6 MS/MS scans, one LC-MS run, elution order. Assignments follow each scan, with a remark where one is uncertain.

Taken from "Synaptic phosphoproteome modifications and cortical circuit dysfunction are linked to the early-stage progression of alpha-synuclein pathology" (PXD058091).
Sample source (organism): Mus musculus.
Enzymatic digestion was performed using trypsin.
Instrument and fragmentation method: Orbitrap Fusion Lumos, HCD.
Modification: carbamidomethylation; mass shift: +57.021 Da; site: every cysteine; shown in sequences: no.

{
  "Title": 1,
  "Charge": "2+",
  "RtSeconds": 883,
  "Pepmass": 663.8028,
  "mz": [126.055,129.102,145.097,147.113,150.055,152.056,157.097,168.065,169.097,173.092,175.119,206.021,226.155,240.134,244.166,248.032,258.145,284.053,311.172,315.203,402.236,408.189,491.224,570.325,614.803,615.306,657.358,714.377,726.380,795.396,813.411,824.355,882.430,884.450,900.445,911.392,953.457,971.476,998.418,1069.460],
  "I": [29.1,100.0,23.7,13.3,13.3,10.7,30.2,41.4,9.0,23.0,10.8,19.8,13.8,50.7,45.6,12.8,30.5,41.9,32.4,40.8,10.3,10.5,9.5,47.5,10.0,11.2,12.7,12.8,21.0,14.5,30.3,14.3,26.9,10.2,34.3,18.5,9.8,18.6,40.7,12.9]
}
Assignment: GVTASSS[+79.9663]SPASAPK, leaning; else GVTASSSS[+79.9663]PASAPK, doubtful
Positional isomers that this scan does not fully resolve.
Protein match: Neural cell adhesion molecule 1 (Ncam1, P13595); Position in protein: 880-893
Marked peaks, assuming the first: {"147.113": "y1 +K", "244.166": "y2 +P", "315.203": "y3 +A", "402.236": "y4 +S", "570.325": "y6 +PA", "657.358": "y7 +S", "824.355": "y8 +S[+79.9663]", "911.392": "y9 +S", "998.418": "y10 +S", "1069.460": "y11 +A", "157.097": "b2 +GV", "258.145": "b3 +T", "226.155": "y2-H2O", "726.380": "y8-H3PO4", "813.411": "y9-H3PO4", "900.445": "y10-H3PO4", "971.476": "y11-H3PO4", "240.134": "b3-H2O", "311.172": "b4-H2O", "129.102": "a2", "145.097": "int. TA-CO", "169.097": "int. PA", "173.092": "int. TA"}

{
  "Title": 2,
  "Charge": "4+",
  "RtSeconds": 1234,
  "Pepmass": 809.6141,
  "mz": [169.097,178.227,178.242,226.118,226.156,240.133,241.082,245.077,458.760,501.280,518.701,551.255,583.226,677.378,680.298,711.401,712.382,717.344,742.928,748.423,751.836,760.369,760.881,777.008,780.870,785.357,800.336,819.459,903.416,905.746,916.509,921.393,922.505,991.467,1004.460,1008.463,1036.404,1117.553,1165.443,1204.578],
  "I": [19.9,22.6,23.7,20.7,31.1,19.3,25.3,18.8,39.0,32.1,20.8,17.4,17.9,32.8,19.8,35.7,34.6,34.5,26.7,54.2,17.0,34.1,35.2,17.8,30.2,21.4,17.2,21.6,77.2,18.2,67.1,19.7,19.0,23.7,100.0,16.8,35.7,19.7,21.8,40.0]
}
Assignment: LANHDEGS[+79.9663]DDEEEETPKKNTPAASTTQLK, fairly confident
Calculated monoisotopic mass: 3234.4202 Da; Explained intensity: 34%; Protein match: Coiled-coil and C2 domain-containing protein 1A (Cc2d1a, E9PX94); Position in protein: 383-411; Residues the ladder does not order: L1-D5, G7-E12, E13-T15, P16-T20, S24-K29
Marked peaks: {"677.378": "y6", "748.423": "y7 +A", "819.459": "y8 +A", "916.509": "y9 +P", "458.760": "y9 2+", "742.928": "y14 2+", "922.505": "y17 2+ +EET", "551.255": "b5", "680.298": "b6 +E", "1036.404": "b10-H3PO4", "518.701": "b10-H3PO4 2+", "1165.443": "b11-H3PO4", "583.226": "b11-H3PO4 2+", "240.133": "int. PAA"}
Probably co-isolated: VDNSSLTGESEPQTR/2 at m/z 810.38, with y4 501.280, b7 717.344, y8 903.416, y9 1004.460, y10 1117.553, y11 1204.578

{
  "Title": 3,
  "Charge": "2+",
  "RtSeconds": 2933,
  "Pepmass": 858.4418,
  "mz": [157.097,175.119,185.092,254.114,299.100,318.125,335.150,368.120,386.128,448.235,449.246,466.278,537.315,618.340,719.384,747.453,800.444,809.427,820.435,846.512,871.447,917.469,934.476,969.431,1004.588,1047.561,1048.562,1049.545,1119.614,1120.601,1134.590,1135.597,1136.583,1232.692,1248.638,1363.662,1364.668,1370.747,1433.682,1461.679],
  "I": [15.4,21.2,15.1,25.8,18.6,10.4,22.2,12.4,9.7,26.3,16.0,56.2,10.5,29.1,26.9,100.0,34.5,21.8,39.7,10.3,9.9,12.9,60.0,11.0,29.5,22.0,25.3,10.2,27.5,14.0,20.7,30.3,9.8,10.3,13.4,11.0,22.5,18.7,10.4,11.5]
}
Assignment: KTSS[+79.9663]LDSAVPIAPPPR, tentative; else KT[+79.9663]SSLDSAVPIAPPPR, doubtful; else KTS[+79.9663]SLDSAVPIAPPPR, doubtful
Positional isomers that this scan does not fully resolve.
Protein match: E3 ubiquitin-protein ligase SH3RF1 (Sh3rf1, Q69ZI1); Position in protein: 802-817
Marked peaks, assuming the first: {"175.119": "y1 +R", "466.278": "y4 +PPP", "537.315": "y5 +A", "747.453": "y7 +PI", "846.512": "y8 +V", "1004.588": "y10 +SA", "1119.614": "y11 +D", "1232.692": "y12 +L", "969.431": "b9", "449.246": "y4-NH3", "871.447": "b9-H3PO4", "368.120": "int. SS[+79.9663]L"}

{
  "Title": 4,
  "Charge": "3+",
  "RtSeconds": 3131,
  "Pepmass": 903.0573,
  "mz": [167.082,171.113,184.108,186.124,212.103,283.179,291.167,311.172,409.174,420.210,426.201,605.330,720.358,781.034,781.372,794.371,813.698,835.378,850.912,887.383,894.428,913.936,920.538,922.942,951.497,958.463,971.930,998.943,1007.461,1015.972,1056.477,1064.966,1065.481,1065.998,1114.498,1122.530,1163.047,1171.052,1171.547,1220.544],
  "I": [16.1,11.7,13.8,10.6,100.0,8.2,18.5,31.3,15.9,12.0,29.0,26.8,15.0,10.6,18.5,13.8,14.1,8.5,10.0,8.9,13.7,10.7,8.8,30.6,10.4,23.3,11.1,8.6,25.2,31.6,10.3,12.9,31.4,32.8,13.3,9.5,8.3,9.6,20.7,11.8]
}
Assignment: AVPNVDAGSIIS[+79.9663]DTERS[+79.9663]DDGKESGK, doubtful; else AVPNVDAGS[+79.9663]IIS[+79.9663]DTERSDDGKESGK, doubtful; else AVPNVDAGS[+79.9663]IISDTERS[+79.9663]DDGKESGK, doubtful; else AVPNVDAGSIIS[+79.9663]DT[+79.9663]ERSDDGKESGK, doubtful
Positional isomers that this scan does not fully resolve.
Marked peaks, assuming the first: {"291.167": "y3 +SGK", "420.210": "y4 +E", "605.330": "y6 +GK", "720.358": "y7 +D", "835.378": "y8 +D", "171.113": "b2 +AV", "186.124": "y2-H2O", "971.930": "y18-H3PO4 2+", "1007.461": "y19-H3PO4 2+", "1064.966": "y20-H3PO4 2+", "1114.498": "y21-H3PO4 2+", "794.371": "b9-NH3", "311.172": "int. VPN", "426.201": "int. PNVD"}

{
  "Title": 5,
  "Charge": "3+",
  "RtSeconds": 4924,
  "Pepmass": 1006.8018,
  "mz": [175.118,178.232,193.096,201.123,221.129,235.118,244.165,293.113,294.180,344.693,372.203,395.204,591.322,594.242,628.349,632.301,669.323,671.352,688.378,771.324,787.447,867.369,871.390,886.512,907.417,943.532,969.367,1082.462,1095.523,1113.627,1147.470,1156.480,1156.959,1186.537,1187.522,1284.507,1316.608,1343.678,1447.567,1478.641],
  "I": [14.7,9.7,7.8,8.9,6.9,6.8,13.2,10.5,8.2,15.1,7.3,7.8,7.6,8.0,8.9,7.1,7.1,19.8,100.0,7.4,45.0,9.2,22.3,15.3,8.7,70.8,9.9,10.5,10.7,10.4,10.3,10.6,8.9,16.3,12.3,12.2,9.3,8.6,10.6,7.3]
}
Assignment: SQRIS[+79.9663]DSDISDYEVDDGIGVVPPVGYR, leaning; else SQRISDS[+79.9663]DISDYEVDDGIGVVPPVGYR, doubtful; else S[+79.9663]QRISDSDISDYEVDDGIGVVPPVGYR, doubtful
Positional isomers that this scan does not fully resolve.
Protein match: Regulating synaptic membrane exocytosis protein 1 (Rims1, Q99NE5); Position in protein: 736-762
Marked peaks, assuming the first: {"175.118": "y1 +R", "395.204": "y3 +GY", "591.322": "y5 +PV", "688.378": "y6 +P", "344.693": "y6 2+", "787.447": "y7 +V", "886.512": "y8 +V", "943.532": "y9 +G", "1113.627": "y11 +GI", "1343.678": "y13 +DD", "372.203": "b3 +SQR", "969.367": "b8", "1082.462": "b9 +I", "1284.507": "b11 +SD", "1447.567": "b12 +Y", "671.352": "y6-NH3", "669.323": "b6-H3PO4", "871.390": "b8-H3PO4", "1186.537": "b11-H3PO4", "1478.641": "b13-H3PO4", "201.123": "int. IS", "293.113": "int. YE", "294.180": "int. VPP"}

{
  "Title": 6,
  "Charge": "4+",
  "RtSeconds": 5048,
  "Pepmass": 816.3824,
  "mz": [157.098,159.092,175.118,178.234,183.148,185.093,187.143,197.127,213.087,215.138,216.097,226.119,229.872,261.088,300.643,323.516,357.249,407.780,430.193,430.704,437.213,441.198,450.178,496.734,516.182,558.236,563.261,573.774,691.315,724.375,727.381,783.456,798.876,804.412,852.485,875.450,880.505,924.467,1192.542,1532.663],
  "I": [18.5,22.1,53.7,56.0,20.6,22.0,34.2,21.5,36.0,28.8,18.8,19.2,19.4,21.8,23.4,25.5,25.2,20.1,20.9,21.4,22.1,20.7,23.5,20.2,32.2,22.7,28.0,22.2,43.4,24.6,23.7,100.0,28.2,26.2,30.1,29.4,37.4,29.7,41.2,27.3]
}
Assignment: LDHALSSPSS[+79.9663]PCEEIKNLSLEAIQLCDR, doubtful; else LDHALSSPSSPCEEIKNLS[+79.9663]LEAIQLCDR, doubtful; else LDHALSS[+79.9663]PSSPCEEIKNLSLEAIQLCDR, doubtful; else LDHALSSPS[+79.9663]SPCEEIKNLSLEAIQLCDR, doubtful
Positional isomers that this scan does not fully resolve.
Protein match: Phytanoyl-CoA hydroxylase-interacting protein-like (Phyhipl, Q8BGT8); Position in protein: 6-33
Marked peaks, assuming the first: {"175.118": "y1 +R", "450.178": "y3 +CD", "563.261": "y4 +L", "691.315": "y5 +Q", "804.412": "y6 +I", "875.450": "y7 +A", "437.213": "b4", "724.375": "b7 +LSS"}